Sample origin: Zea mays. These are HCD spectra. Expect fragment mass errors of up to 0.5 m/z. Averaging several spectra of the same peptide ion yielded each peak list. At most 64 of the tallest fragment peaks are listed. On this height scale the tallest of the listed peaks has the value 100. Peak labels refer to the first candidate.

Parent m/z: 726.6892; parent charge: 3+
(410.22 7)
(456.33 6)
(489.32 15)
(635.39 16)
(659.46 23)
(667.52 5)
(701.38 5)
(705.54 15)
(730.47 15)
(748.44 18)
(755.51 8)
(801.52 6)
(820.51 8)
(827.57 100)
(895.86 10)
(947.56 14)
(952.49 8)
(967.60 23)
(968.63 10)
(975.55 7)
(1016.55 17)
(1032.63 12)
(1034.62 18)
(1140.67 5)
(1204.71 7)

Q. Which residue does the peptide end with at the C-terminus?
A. Lysine, K.

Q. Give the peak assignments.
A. y5 (489.32); y7 (659.46); y8 (730.47); y9 (827.57); b5 (635.39); b6 (748.44); b7^2 (410.22); b8 (947.56); b9 (1034.62); b11 (1204.71); b7-18 (801.52); b12-18^2 (667.52); b9-18 or b20^2 (1016.55)

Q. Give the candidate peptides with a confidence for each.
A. ERM(+15.99)SDLAQSLGM(+15.99)PAGLGDGLK (0.99)

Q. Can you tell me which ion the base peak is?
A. It is y9 at m/z 827.57: the last 9 residues (PAGLGDGLK), charge 1+.

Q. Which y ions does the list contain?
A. y5, y7, y8 and y9.

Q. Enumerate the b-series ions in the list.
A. b5, b6, b7, b8, b9 and b11.

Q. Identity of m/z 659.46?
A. The peak at m/z 659.46 comes from y7, that is, the last 7 residues (GLGDGLK), charge 1+.